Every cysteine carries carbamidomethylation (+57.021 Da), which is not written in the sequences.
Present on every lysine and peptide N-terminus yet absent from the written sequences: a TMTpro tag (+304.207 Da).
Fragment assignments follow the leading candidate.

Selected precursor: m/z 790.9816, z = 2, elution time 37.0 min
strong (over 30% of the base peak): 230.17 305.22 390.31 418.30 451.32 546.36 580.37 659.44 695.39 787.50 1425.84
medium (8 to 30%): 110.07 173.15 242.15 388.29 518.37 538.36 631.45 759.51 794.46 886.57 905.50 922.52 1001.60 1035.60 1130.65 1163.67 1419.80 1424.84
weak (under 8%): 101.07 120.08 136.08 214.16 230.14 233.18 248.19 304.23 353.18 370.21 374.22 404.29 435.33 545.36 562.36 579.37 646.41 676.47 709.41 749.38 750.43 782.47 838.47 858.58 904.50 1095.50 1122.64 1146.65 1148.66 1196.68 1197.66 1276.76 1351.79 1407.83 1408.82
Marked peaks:
| m/z | ion |
|---|---|
| 451.32 | y1 +K |
| 580.37 | y2 +E |
| 695.39 | y3 +D |
| 794.46 | y4 +V |
| 922.52 | y5 +Q |
| 1035.60 | y6 +I |
| 1163.67 | y7 +Q |
| 418.30 | b1 +L |
| 546.36 | b2 +Q |
| 659.44 | b3 +I |
| 787.50 | b4 +Q |
| 886.57 | b5 +V |
| 1001.60 | b6 +D |
| 1130.65 | b7 +E |
| 562.36 | y2-H2O |
| 904.50 | y5-H2O |
| 905.50 | y5-NH3 |
| 1146.65 | y7-NH3 |
| 390.31 | a1 |
| 518.37 | a2 |
| 631.45 | a3 |
| 759.51 | a4 |
| 858.58 | a5 |
| 782.47 | precursor-NH3^2 |
| 214.16 | int QI-CO |
| 242.15 | int QI |
| 370.21 | int QIQ |
| 101.07 | imm. Q |
| 305.22 | intact tag |
Call: LQIQVDEK
Conf.: near certain
Monoisotopic mass: 1579.9431 Da
Protein: Iron-sulfur cluster assembly enzyme ISCU (Iscu, Q9D7P6)
Precursor neutral mass: 1579.949 Da

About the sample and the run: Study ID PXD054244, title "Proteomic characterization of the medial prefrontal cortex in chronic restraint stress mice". Biological source: Mus musculus. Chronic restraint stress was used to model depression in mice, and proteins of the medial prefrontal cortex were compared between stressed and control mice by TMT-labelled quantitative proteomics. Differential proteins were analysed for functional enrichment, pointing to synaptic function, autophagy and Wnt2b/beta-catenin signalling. Conditions of this sample: material: medial prefrontal cortex. Protease for the digest: trypsin. Analysis was carried out on Orbitrap Fusion Lumos.